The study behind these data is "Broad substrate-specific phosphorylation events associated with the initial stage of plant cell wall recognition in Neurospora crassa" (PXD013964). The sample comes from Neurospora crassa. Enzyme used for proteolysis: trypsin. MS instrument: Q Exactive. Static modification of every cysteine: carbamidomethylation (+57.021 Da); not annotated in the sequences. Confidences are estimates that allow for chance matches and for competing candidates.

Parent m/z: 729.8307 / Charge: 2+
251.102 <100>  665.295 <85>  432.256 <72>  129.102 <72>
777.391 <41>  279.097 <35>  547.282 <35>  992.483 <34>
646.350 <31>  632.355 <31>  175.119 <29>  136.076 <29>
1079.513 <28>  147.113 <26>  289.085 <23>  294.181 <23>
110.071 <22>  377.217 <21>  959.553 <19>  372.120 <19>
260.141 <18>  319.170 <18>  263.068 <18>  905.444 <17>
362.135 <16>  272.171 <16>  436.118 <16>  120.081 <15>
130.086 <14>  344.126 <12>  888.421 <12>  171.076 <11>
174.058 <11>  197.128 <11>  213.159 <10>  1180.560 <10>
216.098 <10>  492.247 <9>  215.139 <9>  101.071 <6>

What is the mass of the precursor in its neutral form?
1457.647 Da, where the mass equals 2 times (m/z − 1.00728).

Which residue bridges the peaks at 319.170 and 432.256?
Measured gap 113.086 versus residue mass 113.084: a match to leucine or isoleucine (L/I).

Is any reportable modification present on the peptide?
No modifications to list.

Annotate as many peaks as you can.
y1: 175.119
y3: 319.170
y4: 432.256
y5: 547.282
y6: 646.350
y7: 777.391
y8: 905.444
y9: 992.483
y10: 1079.513
y11: 1180.560
b2: 279.097
y8-NH3: 888.421
b3-H2O: 362.135
a2: 251.102
internal SQ: 216.098
imm. Q: 101.071
imm. Y: 136.076

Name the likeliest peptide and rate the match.
DYTSSQMVDLGSR
Certainty: 99%

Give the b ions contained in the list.
b2.

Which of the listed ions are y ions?
y1, y3, y4, y5, y6, y7, y8, y9, y10 and y11.

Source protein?
COP9 signalosome complex subunit 5 (csn-5, Q7RXX8), residues 252 to 264.